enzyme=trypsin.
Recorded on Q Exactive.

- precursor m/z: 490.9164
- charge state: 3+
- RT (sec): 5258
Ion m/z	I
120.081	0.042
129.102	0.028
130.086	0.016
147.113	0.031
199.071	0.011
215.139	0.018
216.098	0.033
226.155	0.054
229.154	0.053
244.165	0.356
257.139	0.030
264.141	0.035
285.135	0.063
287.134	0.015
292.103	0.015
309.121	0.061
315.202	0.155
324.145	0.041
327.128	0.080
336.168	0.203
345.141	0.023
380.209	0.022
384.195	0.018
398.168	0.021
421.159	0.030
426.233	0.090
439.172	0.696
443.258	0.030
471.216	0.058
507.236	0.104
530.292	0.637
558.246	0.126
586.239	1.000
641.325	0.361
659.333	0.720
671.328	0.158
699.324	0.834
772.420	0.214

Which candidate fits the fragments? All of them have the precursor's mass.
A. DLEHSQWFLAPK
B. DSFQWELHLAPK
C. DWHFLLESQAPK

C - DWHFLLESQAPK. Matched b and y fragment ions: 3 for A, 3 for B and 10 for C.

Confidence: 99%
Annotation: 120.081: immonium F | 129.102: y1-H2O | 130.086: y1-NH3 | 147.113: y1 | 216.098: internal SQ | 226.155: y2-H2O | 244.165: y2 | 257.139: y5-NH3++ | 285.135: internal HF | 287.134: internal SQA | 315.202: y3 | 324.145: internal WH | 327.128: internal ESQ-H2O | 345.141: internal ESQ | 421.159: b3-H2O | 426.233: y4-NH3 | 439.172: b3 | 443.258: y4 | 471.216: internal WHF | 530.292: y5 | 558.246: a4 | 586.239: b4 | 641.325: y6-H2O | 659.333: y6 | 671.328: a5 | 699.324: b5 | 772.420: y7